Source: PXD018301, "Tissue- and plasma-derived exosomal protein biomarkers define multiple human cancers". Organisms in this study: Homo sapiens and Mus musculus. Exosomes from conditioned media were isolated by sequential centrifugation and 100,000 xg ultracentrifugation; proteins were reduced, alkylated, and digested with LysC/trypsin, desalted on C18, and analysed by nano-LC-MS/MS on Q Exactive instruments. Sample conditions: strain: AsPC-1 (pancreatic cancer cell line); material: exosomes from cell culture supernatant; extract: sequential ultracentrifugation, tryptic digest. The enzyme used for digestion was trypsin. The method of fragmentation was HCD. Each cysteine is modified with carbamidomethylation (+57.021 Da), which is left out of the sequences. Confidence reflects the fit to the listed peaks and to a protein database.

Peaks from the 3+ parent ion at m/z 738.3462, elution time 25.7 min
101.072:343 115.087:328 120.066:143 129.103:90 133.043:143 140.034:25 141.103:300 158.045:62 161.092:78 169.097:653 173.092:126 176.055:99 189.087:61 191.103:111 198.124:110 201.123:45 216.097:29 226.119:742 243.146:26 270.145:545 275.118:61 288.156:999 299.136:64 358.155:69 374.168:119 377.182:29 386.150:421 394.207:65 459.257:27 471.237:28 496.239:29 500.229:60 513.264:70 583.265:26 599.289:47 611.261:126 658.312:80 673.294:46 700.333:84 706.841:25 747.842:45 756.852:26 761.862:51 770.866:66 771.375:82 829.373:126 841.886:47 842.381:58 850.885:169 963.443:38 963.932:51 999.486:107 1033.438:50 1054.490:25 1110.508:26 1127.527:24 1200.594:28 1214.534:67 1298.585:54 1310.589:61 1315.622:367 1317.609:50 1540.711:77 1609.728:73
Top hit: TSQGLETQQRADPQCPQPAT
How sure: high, 99%
Chemical formula: C89H145N29O35S; Calculated monoisotopic mass: 2212.0179 Da; Backbone bonds with an ion: 10 of 19; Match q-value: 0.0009; Source protein: Complement C3 (C3, Q2UVX4); Residues: 646-665; Measured neutral mass: 2212.017 Da
Matched peaks: y1 (120.07) | y2 (191.10) | y3 (288.16) | y5 (513.26) | y6 (673.29) | b2 (189.09) | b4 (374.17) | b11 (1200.59) | b12 (1315.62) | b12++ (658.31) | b13++ (706.84) | b14 (1540.71) | b14++ (770.87) | b15++ (850.89) | b17++ (963.44) | y2-H2O (173.09) | y3-H2O (270.15) | y5-NH3 (496.24) | b3-H2O (299.14) | b12-NH3 (1298.59) | b14-H2O++ (761.86) | b15-H2O++ (841.89) | b15-NH3++ (842.38) | a2 (161.09) | PA-CO internal (141.10) | PA internal (169.10) | PQ-CO internal (198.12) | SQ internal (216.10) | PQ internal (226.12) | PQC internal (386.15) | PQPA internal (394.21) | PQCPQ internal (611.26) | imm(Q) (101.07) | imm(C(cam)) (133.04) | b14++ iso1 (771.38)